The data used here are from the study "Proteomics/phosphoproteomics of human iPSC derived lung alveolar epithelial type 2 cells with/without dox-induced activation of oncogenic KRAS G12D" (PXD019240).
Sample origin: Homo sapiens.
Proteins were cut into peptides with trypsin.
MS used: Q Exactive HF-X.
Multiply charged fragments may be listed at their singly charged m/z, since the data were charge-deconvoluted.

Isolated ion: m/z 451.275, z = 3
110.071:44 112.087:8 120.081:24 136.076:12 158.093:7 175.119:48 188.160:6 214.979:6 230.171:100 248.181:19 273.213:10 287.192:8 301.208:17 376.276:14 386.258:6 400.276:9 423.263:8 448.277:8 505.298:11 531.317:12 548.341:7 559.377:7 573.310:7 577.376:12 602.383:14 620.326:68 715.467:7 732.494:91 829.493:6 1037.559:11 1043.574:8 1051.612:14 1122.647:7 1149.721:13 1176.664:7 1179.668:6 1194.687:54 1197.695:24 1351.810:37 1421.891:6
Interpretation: (tmt)-AFGDLSK(tmt)R - 99%
Modified residues: a TMT 6/10/11-plex tag on the N-terminus and a TMT 6/10/11-plex tag on K7 | Theoretical neutral mass: 1350.8025 Da | Bond coverage: 5 of 7 | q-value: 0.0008 | Protein match: Polypeptide N-acetylgalactosaminyltransferase 3 (GALNT3, Q14435) | Position in protein: 466-473 | Species: Homo sapiens
Identified fragments:
Imm-R-NH3	112.087
Imm-F	120.081
y1-NH3	158.093
y1	175.119
tag ion	230.171
a1	273.213
b1	301.208
b2	448.277
b3	505.298
y3-NH3	602.383
b4	620.326
y4-NH3	715.467
y4	732.494
y7	1051.612
precursor	1351.810